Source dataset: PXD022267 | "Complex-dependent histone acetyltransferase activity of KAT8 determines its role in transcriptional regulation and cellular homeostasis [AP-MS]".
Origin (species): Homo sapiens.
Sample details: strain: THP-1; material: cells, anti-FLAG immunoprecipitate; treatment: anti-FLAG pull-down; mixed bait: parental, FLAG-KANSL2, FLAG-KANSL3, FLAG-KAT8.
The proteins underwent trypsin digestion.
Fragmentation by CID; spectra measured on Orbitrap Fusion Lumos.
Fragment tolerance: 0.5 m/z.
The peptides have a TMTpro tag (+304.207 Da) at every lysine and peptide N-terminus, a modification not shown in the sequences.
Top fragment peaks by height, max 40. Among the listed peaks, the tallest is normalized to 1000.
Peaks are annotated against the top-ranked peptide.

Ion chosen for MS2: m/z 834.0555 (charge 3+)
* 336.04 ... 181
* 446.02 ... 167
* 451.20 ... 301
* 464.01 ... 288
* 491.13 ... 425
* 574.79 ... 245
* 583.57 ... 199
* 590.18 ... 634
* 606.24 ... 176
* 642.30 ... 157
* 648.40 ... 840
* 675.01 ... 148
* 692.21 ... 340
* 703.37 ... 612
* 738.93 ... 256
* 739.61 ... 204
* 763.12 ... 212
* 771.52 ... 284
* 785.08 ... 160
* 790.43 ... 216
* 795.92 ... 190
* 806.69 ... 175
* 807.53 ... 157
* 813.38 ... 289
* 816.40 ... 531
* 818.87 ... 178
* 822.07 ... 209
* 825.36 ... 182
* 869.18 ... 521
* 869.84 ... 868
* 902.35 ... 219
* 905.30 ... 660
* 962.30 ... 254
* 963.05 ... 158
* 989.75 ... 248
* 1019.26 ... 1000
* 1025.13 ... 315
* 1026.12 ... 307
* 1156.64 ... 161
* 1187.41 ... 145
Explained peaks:
y3 336.04
y4-18 446.02
y4 464.01
b3 606.24
b10-18^2 648.40
y6 692.21
b11^2 738.93
y7 763.12
b12^2 795.92
b13^2 869.84
b14^2 905.30
b15^2 962.30
b16^2 1019.26
b18^2 1156.64
y10 1187.41
Candidate peptides:
- ETASGDVDSFYNFADIQM[+15.9949]GI (strong, 90%)
Modifications: oxidation on M18
Calculated mass: 2499.1436 Da
Protein match: Protein XRP2 (RP2, O75695)
Taxon: Homo sapiens
Neutral mass: 2499.145 Da
Order taken from the database: E1-A3, S4-F10, G19-I20